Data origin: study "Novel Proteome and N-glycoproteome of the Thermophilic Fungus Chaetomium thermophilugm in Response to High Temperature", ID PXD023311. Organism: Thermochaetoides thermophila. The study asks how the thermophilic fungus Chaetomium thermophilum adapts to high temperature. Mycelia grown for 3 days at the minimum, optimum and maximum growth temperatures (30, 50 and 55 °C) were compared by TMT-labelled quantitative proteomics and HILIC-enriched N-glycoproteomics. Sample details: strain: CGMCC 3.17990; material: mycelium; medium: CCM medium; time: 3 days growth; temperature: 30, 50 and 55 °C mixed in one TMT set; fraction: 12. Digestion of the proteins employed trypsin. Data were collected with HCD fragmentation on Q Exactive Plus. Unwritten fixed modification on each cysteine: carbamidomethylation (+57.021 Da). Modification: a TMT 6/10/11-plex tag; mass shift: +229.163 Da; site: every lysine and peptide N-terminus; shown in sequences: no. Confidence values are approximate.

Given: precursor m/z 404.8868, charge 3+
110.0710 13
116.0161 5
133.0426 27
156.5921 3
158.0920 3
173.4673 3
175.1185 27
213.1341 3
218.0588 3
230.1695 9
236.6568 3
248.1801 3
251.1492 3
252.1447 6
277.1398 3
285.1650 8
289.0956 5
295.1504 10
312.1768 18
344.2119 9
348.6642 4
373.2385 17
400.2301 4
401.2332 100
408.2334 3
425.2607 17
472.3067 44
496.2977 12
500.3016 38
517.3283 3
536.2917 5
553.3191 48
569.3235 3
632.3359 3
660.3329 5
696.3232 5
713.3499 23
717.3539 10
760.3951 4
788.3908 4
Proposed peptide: GGGVCGAIHR [firm]
Modified residues: only the fixed ones | Precursor mass error: -0.9 ppm | Explained intensity: 92% | Cleavages seen: 8 of 9 | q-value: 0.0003 | Observed mass: 1211.639 Da | Stretches of unproven order: G1-G2
Matched peaks:
| m/z | ion |
|---|---|
| 175.12 | y1 +R |
| 312.18 | y2 +H |
| 156.59 | y2^2 |
| 425.26 | y3 +I |
| 213.13 | y3^2 |
| 496.30 | y4 +A |
| 553.32 | y5 +G |
| 713.35 | y6 +C |
| 344.21 | b2 +GG |
| 401.23 | b3 +G |
| 500.30 | b4 +V |
| 660.33 | b5 +C |
| 717.35 | b6 +G |
| 788.39 | b7 +A |
| 158.09 | y1-NH3 |
| 295.15 | y2-NH3 |
| 408.23 | y3-NH3 |
| 536.29 | y5-NH3 |
| 696.32 | y6-NH3 |
| 348.66 | y6-NH3^2 |
| 373.24 | a3 |
| 472.31 | a4 |
| 632.34 | a5 |
| 760.40 | a7 |
| 218.06 | int. CG |
| 251.15 | int. IH |
| 289.10 | int. CGA |
| 110.07 | imm H |
| 133.04 | imm C(cam) |
| 230.17 | whole tag |